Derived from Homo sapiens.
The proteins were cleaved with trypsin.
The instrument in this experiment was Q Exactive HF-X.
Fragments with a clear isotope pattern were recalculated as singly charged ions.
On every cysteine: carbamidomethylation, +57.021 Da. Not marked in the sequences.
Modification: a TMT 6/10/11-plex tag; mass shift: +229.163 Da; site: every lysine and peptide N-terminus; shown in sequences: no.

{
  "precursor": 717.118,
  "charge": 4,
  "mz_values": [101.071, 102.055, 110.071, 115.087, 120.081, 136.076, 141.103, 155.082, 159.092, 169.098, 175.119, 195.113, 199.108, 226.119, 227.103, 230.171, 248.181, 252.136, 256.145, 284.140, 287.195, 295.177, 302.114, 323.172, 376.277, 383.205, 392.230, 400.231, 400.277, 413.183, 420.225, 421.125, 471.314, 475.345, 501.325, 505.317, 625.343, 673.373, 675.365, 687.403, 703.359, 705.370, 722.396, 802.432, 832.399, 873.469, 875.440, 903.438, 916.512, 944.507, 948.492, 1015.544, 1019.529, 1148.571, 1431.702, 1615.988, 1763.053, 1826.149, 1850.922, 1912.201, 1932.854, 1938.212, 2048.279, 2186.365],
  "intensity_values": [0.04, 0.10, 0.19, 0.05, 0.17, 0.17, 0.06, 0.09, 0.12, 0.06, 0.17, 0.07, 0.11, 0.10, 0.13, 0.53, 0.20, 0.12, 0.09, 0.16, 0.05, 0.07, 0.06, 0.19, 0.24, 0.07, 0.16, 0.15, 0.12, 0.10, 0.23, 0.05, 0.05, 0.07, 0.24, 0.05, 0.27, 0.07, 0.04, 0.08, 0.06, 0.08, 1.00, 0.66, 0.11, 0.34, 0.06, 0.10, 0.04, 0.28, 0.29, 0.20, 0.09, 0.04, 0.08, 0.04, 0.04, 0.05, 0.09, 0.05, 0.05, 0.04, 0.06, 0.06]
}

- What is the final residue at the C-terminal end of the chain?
  R (arginine).

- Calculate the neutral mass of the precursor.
  2864.443 Da [(m/z − 1.00728) × 4].

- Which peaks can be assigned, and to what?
  imm Q 101.07, imm E 102.06, internal-AP-28 141.10, internal-PG 155.08, imm W 159.09, internal-AP 169.10, y1 175.12, internal-PP 195.11, internal-PE-28 199.11, internal-PQ 226.12, internal-PE 227.10, whole tag 230.17, internal-PPG 252.14, internal-PW-28 256.15, internal-PW 284.14, b1 287.20, internal-WD 302.11, internal-PPQ 323.17, y3-17 383.21, y3 400.23, b2 400.28, internal-PWE 413.18, internal-PPQP 420.23, b3 501.33, y5 625.34, b4 687.40, y6-17 705.37, y6 722.40, b5 802.43, b6 873.47, a7 916.51, b7 944.51, y8 948.49, b8 1015.54, y9 1019.53, y10 1148.57, y12 1431.70, y17 1850.92

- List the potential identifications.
  * GLTWDAAAPPGPAPWEAPEPPQPQR, firm

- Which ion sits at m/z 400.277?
  The peak at m/z 400.277 comes from b2, that is, the first 2 residues (GL), charge 1+.

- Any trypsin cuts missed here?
  None.

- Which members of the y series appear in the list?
  y1, y3, y5, y6, y8, y9, y10, y12 and y17.

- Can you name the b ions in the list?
  b1, b2, b3, b4, b5, b6, b7 and b8.